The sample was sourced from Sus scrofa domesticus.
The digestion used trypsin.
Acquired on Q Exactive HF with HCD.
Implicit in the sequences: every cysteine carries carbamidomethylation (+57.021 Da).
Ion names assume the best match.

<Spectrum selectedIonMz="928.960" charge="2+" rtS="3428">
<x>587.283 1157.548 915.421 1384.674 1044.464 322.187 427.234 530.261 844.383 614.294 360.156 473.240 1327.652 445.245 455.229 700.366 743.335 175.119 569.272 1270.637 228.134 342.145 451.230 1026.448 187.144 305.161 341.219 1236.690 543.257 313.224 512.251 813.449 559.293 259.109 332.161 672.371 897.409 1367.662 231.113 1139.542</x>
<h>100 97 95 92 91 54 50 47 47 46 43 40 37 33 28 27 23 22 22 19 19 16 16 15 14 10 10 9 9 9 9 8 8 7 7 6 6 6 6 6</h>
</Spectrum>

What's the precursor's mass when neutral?
It is 1855.905 Da, since (m/z − 1.00728) × 2 gives that value.

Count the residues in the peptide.
It contains 16 residues.

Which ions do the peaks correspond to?
175.12 y1 | 322.19 y2 | 451.23 y3 | 614.29 y4 | 743.34 y5 | 844.38 y6 | 915.42 y7 | 1044.46 y8 | 1157.55 y9 | 1270.64 y10 | 1327.65 y11 | 1384.67 y12 | 259.11 b2 | 360.16 b3 | 473.24 b4 | 530.26 b5 | 587.28 b6 | 700.37 b7 | 813.45 b8 | 305.16 y2-17 | 897.41 y7-18 | 1026.45 y8-18 | 1139.54 y9-18 | 342.15 b3-18 | 455.23 b4-18 | 512.25 b5-18 | 569.27 b6-18 | 231.11 a2 | 332.16 a3 | 445.25 a4 | 672.37 a7 | 228.13 int IGG | 341.22 int IGGL

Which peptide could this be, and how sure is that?
#1 (pyro)-QFTIGGLLEATEYEFR [99%]

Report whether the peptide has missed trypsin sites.
No missed sites.

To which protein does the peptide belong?
Titin (A0A480SN35), residues 25264 to 25279 (not unique: other genes encoding it, 18).

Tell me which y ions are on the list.
y1, y2, y3, y4, y5, y6, y7, y8, y9, y10, y11 and y12.